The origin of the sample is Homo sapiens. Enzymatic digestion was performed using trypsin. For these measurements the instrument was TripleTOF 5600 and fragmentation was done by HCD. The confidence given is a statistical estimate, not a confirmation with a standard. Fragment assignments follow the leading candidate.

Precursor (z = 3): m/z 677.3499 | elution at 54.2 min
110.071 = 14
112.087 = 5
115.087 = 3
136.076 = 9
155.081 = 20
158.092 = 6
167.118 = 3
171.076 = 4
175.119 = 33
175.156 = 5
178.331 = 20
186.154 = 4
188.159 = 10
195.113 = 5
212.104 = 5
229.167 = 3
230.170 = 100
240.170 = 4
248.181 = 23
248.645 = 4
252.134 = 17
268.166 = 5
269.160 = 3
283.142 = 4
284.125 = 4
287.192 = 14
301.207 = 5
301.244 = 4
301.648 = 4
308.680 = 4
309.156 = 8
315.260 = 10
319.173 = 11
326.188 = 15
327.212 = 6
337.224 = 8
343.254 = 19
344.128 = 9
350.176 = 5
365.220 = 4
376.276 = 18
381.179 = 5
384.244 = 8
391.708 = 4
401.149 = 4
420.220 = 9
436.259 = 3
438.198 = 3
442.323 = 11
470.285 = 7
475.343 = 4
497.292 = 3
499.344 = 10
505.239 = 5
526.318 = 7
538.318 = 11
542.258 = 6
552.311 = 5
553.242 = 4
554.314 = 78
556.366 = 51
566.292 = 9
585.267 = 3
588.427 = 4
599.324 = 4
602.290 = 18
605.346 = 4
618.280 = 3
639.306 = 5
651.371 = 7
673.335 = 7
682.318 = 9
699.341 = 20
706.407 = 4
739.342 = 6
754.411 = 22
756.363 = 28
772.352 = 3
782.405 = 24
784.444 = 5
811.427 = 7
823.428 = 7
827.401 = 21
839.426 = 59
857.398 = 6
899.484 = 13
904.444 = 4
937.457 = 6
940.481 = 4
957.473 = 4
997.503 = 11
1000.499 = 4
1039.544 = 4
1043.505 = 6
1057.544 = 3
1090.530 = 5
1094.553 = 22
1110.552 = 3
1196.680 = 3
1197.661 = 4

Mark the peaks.
m/z 175.119: y1 +R
m/z 319.173: y3 +SG
m/z 505.239: y5 +GE
m/z 602.290: y6 +P
m/z 301.648: y6++
m/z 699.341: y7 +P
m/z 350.176: y7++
m/z 756.363: y8 +G
m/z 827.401: y9 +A
m/z 940.481: y10 +L
m/z 997.503: y11 +G
m/z 1094.553: y12 +P
m/z 287.192: b1 +(tmt)-G
m/z 384.244: b2 +P
m/z 497.292: b3 +P(ox)
m/z 554.314: b4 +G
m/z 651.371: b5 +P
m/z 782.405: b6 +M
m/z 839.426: b7 +G
m/z 158.092: y1-NH3
m/z 585.267: y6-NH3
m/z 682.318: y7-NH3
m/z 739.342: y8-NH3
m/z 526.318: a4
m/z 754.411: a6
m/z 252.134: int. GPP
m/z 268.166: int. PGL
m/z 284.125: int. PGE
m/z 309.156: int. GPPG
m/z 365.220: int. PPGL
m/z 381.179: int. PPGE
m/z 436.259: int. PPGLA
m/z 553.242: int. PP(ox)GPMG
m/z 112.087: imm. R-NH3
m/z 230.170: tag ion

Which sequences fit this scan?
(tmt)-GPP(ox)GPMGPPGLAGPPGESGR (0.95)

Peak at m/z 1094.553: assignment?
Assignment for m/z 1094.553: y12, i.e. the last 12 residues (PGLAGPPGESGR), charge 1+.

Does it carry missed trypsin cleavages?
No, none.

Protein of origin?
Collagen alpha-1(I) chain (COL1A1, P02452), residues 995 to 1014.

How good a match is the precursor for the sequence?
Taking 677.3491 as the calculated m/z, the error equals +1.2 ppm.